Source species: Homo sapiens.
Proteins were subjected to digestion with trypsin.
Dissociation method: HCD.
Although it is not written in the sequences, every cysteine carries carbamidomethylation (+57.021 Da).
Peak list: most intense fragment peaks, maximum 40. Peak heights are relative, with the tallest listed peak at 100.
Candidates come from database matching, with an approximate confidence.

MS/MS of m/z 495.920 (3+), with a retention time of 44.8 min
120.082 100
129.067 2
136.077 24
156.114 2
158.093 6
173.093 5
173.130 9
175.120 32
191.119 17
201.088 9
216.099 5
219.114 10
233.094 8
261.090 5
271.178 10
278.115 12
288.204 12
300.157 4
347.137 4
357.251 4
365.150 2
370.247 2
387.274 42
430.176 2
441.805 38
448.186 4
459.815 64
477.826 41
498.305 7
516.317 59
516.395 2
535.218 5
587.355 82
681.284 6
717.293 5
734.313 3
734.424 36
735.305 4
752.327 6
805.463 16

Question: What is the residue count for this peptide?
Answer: 13 residues in total.

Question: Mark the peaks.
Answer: Imm-F at 120.082 | Imm-Y at 136.077 | y1-NH3 at 158.093 | AE-CO internal at 173.093 | y1 at 175.120 | AF-CO internal at 191.119 | AE internal at 201.088 | SQ internal at 216.099 | AF internal at 219.114 | b2-NH3 at 261.090 | y2-NH3 at 271.178 | b2 at 278.115 | y2 at 288.204 | AEV internal at 300.157 | b3-H2O at 347.137 | b3 at 365.150 | y3-NH3 at 370.247 | y3 at 387.274 | b4-H2O at 448.186 | y4-H2O at 498.305 | y4 at 516.317 | b5-H2O at 535.218 | y5 at 587.355 | b6 at 681.284 | b7-H2O at 734.313 | y6 at 734.424 | b7-NH3 at 735.305 | b7 at 752.327 | y7 at 805.463

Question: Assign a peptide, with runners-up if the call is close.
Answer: YNSTSQAFAEVLR (99%)

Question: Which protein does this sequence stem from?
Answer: GTP-binding protein 8 (GTPBP8, Q8N3Z3), residues 26 to 38.

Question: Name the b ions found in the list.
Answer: b2, b3, b6 and b7.

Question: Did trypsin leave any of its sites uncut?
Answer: Zero.

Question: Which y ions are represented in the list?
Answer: y1, y2, y3, y4, y5, y6 and y7.